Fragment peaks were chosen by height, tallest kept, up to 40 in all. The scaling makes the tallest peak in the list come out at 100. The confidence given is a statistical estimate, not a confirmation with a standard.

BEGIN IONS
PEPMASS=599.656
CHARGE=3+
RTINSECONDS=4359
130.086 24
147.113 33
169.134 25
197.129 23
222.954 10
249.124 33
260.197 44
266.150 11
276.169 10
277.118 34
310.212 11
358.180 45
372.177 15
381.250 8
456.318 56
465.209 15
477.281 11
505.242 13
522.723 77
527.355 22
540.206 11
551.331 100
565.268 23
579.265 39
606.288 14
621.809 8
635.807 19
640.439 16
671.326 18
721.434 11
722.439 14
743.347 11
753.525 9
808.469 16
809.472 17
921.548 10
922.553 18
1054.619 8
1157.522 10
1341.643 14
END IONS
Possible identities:
- GGFKDTHADDLLAPVLK (99%)
Elemental formula: C81H129N21O25; Monoisotopic mass: 1795.9468 Da; Backbone bonds with an ion: 10 of 16; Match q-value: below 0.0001; Residues the ladder does not order: G1-D5, A8-D9, P14-V15
Annotation: 147.113 -> y1; 260.197 -> y2; 456.318 -> y4; 527.355 -> y5; 640.439 -> y6; 753.525 -> y7; 1054.619 -> y10; 505.242 -> b5; 606.288 -> b6; 743.347 -> b7; 372.177 -> b7^2+; 465.209 -> b9^2+; 522.723 -> b10^2+; 1157.522 -> b11; 579.265 -> b11^2+; 635.807 -> b12^2+; 1341.643 -> b13; 671.326 -> b13^2+; 130.086 -> y1-17; 169.134 -> int. PV-28; 197.129 -> int. PV; 276.169 -> int. FK; 310.212 -> int. PVL; 381.250 -> int. LAPV

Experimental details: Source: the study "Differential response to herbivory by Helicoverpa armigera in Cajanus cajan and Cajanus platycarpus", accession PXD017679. The sample was sourced from Cajanus cajan. Recorded for this sample: material: leaf. Proteins were cut into peptides with trypsin. Data acquired on Q Exactive HF.